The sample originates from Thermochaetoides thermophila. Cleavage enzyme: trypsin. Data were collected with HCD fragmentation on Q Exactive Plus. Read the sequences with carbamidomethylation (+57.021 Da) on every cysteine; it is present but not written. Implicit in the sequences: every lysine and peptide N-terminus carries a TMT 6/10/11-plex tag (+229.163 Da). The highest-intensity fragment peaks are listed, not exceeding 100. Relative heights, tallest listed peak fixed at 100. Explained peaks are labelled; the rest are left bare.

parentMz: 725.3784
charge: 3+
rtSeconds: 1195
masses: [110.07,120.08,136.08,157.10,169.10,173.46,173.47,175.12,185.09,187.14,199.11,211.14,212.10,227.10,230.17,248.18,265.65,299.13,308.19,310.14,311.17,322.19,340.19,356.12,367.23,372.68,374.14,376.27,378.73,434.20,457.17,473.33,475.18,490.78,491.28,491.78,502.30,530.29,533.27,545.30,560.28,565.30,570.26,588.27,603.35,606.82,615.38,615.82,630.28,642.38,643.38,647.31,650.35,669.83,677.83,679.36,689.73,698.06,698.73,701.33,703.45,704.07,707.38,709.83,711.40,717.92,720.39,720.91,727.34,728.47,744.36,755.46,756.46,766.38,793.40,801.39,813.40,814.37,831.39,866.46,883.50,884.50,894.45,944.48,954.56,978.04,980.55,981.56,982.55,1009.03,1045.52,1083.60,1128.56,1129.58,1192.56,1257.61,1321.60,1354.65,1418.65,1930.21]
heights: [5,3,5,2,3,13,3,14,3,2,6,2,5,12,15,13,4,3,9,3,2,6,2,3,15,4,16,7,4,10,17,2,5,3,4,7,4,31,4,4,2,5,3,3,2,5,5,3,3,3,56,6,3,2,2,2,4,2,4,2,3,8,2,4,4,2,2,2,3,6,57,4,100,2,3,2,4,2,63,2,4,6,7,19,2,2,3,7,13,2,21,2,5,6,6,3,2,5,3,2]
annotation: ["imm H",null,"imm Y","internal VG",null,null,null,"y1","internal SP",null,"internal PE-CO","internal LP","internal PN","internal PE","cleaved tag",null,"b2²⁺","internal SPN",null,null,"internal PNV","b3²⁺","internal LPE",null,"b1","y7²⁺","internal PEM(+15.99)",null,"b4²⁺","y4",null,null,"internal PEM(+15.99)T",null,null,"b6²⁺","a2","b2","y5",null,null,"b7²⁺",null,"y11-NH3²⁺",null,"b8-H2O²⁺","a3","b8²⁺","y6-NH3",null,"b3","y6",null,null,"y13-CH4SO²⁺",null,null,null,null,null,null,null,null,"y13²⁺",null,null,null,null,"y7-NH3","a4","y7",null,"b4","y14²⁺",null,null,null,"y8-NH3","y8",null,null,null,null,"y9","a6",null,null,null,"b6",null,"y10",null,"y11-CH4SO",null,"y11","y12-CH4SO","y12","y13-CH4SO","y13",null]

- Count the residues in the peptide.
  The peptide is 17 residues long.

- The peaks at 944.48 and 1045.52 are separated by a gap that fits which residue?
  Delta = 101.04; match: threonine (T) (residue mass 101.05).

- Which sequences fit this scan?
  HYILPEM(+15.99)TLSPNVGSDR
P(correct): 90%

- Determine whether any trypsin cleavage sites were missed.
  No.